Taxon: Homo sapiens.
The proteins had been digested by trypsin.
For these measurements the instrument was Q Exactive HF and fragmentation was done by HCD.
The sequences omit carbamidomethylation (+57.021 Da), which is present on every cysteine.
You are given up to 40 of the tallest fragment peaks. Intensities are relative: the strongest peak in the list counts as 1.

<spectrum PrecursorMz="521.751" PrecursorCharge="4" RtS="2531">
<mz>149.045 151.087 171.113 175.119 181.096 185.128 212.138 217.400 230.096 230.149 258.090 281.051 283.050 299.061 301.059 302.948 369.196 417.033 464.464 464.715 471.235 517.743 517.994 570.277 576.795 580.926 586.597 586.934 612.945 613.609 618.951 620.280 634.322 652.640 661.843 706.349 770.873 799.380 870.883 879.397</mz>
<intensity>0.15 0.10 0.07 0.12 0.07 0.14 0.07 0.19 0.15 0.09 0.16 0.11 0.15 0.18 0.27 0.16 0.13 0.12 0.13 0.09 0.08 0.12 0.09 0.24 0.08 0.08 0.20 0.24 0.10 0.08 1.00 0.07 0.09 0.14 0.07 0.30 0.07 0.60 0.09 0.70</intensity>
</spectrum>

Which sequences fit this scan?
{"KTPCGEGSKTWDRFQMR": "high, 99%"}

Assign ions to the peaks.
- 618.951: y15+++
- 879.397: y14++
- 799.380: y13++
- 706.349: y11++
- 586.934: y14+++ M+1
- 570.277: y8++
- 586.597: y14+++
- 258.090: internal PC
- 230.096: internal PC-CO
- 652.640: y16+++
- 464.464: y15++++
- 369.196: y5++
- 175.119: y1
- 870.883: y14-NH3++
- 634.322: y9++
- 230.149: b2
- 464.715: b9-NH3++
- 471.235: y11+++
- 770.873: y12++
- 212.138: b2-H2O